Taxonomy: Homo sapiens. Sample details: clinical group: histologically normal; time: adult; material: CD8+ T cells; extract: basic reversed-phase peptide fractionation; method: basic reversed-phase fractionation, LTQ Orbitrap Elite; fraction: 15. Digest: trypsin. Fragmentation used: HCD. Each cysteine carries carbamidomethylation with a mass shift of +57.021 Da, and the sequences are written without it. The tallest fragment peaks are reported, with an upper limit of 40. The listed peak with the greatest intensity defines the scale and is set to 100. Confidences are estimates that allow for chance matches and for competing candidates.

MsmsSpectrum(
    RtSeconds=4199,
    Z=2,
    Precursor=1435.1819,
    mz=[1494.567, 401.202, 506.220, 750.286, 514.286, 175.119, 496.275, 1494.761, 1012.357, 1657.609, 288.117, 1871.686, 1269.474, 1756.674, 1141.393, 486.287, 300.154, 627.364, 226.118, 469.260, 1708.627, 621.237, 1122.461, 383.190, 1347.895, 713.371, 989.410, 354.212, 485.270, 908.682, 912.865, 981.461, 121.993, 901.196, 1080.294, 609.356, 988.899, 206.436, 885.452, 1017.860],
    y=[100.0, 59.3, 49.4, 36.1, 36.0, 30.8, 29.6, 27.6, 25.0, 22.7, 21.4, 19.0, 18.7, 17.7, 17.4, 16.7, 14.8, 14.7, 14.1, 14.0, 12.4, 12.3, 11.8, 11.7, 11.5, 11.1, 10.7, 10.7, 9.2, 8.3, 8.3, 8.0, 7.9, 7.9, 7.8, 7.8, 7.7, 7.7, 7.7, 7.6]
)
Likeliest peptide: ITADLLSNGIDVYPQKEFDEDSEDR - 90%
Mods: none
Calculated mass: 2868.3301 Da
Precursor mass error: +6.7 ppm
Bonds covered: 8 of 24
Organism: Homo sapiens
Precursor neutral mass: 2868.349 Da
Residues the ladder does not order: I1-D4, S7-G9, I10-D19, S22-D24
Matched peaks:
* 175.119 = y1
* 288.117 = internal TAD
* 300.154 = internal ADL
* 354.212 = internal PQK
* 383.190 = b4-H2O
* 401.202 = b4
* 486.287 = a5
* 496.275 = b5-H2O
* 506.220 = y4
* 514.286 = b5
* 609.356 = b6-H2O
* 621.237 = y5
* 627.364 = b6
* 750.286 = y6
* 885.452 = b9